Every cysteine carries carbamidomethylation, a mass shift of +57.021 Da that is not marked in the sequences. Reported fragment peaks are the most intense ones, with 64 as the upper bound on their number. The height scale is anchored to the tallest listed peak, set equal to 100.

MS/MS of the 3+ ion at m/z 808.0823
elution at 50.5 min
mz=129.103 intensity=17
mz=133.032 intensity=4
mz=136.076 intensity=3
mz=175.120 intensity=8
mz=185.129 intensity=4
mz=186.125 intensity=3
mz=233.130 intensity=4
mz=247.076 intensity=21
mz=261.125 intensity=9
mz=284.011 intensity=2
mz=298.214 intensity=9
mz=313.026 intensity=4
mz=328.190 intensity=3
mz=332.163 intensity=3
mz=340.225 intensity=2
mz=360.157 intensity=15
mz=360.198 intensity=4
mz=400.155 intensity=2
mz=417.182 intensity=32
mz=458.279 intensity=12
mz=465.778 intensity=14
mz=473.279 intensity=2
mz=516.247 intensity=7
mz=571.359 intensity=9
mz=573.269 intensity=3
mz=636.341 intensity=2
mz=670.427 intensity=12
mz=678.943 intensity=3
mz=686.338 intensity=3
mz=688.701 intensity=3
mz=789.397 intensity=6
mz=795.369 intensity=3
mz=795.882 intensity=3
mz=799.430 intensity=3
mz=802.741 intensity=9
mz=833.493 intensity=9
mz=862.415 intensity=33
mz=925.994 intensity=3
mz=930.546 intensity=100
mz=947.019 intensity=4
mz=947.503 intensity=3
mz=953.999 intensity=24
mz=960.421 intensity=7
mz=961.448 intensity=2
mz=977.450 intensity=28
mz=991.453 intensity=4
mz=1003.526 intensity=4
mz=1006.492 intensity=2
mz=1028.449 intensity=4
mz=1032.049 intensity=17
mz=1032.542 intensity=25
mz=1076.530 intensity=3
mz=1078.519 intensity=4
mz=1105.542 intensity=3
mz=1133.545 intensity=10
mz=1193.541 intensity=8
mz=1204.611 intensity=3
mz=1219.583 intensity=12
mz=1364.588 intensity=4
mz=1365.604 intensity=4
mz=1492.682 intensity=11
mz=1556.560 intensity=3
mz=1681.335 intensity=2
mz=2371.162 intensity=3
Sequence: MN(deam)LGVGAYRDDNGKPYVLPSVR 0.99
Modified residues: deamidation on N2; Bond coverage: 14 of 21; Source protein: Aspartate aminotransferase, mitochondrial (GOT2, P00505); Protein's organism: Homo sapiens; Measured neutral mass: 2421.225 Da
Fragment annotation: 136.076 immonium Y, 175.120 y1, 186.125 int GK, 233.130 int PY-CO, 247.076 b2, 261.125 int PY, 332.163 a3, 360.157 b3, 400.155 b4-NH3, 417.182 b4, 458.279 y4, 465.778 y8(2+), 473.279 int PYVL, 516.247 b5, 571.359 y5, 573.269 b6, 670.427 y6, 795.369 b15(2+), 799.430 y14-H2O(2+), 833.493 y7, 930.546 y8, 953.999 y17(2+), 1003.526 y18(2+), 1032.049 y19(2+), 1078.519 b10, 1193.541 b11, 1364.588 b13, 1492.682 b14

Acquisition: The sample comes from Homo sapiens. The digesting enzyme was trypsin. Ion dissociation was performed by HCD.